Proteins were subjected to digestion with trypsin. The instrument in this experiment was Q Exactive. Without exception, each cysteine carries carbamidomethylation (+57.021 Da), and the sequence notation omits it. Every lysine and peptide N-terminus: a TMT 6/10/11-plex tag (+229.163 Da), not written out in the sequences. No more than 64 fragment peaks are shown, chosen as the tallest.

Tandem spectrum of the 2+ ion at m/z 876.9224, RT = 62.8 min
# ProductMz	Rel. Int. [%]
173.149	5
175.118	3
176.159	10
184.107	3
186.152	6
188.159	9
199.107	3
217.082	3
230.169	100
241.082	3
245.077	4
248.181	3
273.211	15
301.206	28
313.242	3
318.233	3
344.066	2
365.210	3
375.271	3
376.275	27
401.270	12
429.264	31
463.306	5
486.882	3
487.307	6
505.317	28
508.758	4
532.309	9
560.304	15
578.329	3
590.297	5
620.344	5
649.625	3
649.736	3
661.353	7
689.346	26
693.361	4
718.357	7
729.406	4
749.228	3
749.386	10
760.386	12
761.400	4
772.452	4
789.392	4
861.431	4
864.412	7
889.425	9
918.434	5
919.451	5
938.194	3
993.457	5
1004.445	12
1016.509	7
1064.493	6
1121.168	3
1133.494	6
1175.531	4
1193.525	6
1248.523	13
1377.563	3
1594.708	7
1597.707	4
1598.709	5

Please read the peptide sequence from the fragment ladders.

Charge 2+ and m/z 876.9224 put the neutral mass of the precursor at 1751.830 Da.

y fragments, read from the C-terminus, starting with one water and one proton (19.018):
y1 376.275: +357.257 = K(+229.16)
y2 505.317: +129.042 = E
y3 620.344: +115.027 = D
y4 749.386: +129.042 = E
y5 864.412: +115.026 = D
y6 993.457: +129.045 = E
y7 1064.493: +71.036 = A
y8 1193.525: +129.032 = E
Gap between the last y ion and the whole peptide (MH+): 559.31 = a gap (residues unknown)

We read the b series from the N-terminus, starting from a proton (1.007):
b1 301.206: +300.199 = A with the terminal +229.16
b2 429.264: +128.058 = Q
b3 560.304: +131.040 = M
b4 689.346: +129.042 = E
b5 760.386: +71.040 = A
b6 889.425: +129.039 = E
b7 1004.445: +115.020 = D
b8 1133.494: +129.049 = E
b9 1248.523: +115.029 = D
b10 1377.563: +129.040 = E
From the end of the b ladder to the whole peptide (MH+, less water): 357.26 = K(+229.16)

Match: AQMEAEDEDEK, calculated mass 1751.829 Da.

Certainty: confident, 99%
Labelled peaks: 230.17 (cleaved tag); 429.26 (b2); 505.32 (y2); 301.21 (b1); 376.28 (y1); 689.35 (b4); 273.21 (a1); 560.30 (b3); 1248.52 (b9); 1004.45 (b7); 401.27 (a2); 760.39 (b5); 749.39 (y4); 532.31 (a3); 889.43 (b6); 661.35 (a4); 864.41 (y5); 487.31 (y2-18); 1064.49 (y7); 1133.49 (b8); 1193.53 (y8); 620.34 (y3); 993.46 (y6); 245.08 (internal ED); 1175.53 (y8-18); 861.43 (a6); 1377.56 (b10); 217.08 (internal ED-28)